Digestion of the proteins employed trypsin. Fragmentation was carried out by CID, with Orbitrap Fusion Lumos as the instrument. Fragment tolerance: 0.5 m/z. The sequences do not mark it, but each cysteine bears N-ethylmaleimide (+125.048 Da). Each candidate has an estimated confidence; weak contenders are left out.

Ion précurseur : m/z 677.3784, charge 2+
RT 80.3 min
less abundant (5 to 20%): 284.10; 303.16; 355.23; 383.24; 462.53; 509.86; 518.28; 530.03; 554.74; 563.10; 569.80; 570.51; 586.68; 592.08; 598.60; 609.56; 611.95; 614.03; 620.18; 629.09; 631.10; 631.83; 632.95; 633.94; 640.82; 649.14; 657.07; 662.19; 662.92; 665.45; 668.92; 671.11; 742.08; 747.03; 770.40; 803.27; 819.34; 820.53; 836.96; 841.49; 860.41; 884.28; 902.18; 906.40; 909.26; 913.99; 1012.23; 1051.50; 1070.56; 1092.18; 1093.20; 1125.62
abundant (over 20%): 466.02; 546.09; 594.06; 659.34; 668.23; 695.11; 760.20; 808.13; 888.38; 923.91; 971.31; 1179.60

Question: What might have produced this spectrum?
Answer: GLLVYLTQYQR
Match confidence: 0.99

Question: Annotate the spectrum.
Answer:
* 284.10 = b3
* 303.16 = y2
* 355.23 = a4
* 383.24 = b4
* 466.02 = y3
* 546.09 = b5
* 592.08 = y9(2+)
* 594.06 = y4
* 659.34 = b6
* 668.23 = precursor-H2O(2+)
* 695.11 = y5
* 760.20 = b7
* 808.13 = y6
* 860.41 = a8
* 888.38 = b8
* 971.31 = y7
* 1051.50 = b9
* 1070.56 = y8
* 1179.60 = b10

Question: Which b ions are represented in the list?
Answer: b3, b4, b5, b6, b7, b8, b9 and b10.

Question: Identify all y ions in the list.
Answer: y2, y3, y4, y5, y6, y7, y8 and y9.